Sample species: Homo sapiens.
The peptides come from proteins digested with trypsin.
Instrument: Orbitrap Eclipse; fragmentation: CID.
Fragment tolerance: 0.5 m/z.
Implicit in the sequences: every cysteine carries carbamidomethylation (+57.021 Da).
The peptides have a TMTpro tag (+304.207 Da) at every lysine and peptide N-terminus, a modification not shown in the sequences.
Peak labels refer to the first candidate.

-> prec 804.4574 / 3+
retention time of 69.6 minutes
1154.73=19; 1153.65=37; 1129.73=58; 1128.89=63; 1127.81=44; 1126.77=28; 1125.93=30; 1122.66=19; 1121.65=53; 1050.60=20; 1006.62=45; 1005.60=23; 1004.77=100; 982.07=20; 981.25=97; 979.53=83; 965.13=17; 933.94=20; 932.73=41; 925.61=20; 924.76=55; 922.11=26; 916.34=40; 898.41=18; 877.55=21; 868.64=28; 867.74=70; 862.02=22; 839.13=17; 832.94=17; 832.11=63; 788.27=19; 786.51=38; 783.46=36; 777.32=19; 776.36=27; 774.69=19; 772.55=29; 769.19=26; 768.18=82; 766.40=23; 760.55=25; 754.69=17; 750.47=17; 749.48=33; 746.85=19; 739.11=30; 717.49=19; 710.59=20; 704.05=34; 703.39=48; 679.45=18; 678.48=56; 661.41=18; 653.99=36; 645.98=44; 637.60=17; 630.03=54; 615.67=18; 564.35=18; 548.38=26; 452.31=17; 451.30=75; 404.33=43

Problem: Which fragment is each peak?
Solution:
ion	m/z
y1	451.30
y2	564.35
y3	678.48
y4	749.48
y5	877.55
y6	1006.62
y7	1153.65
y8++	645.98
y15++	1004.77
b1	404.33
b7	1050.60
b8	1121.65
b9++	630.03
b10++	703.39
b11++	768.18
b12++	832.11
b13++	867.74
b14++	924.76
b15++	981.25
y3-NH3	661.41
y1 isotope	452.31
y3 isotope	679.45
y4 isotope	750.47
b8 isotope	1122.66
y7 isotope	1154.73

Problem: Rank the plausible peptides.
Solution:
1) VPATTLYAHFEQANIK [99%]

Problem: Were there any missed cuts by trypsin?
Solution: None present.

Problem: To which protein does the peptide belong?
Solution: Nucleoporin p54 (NUP54, Q7Z3B4), residues 256 to 271.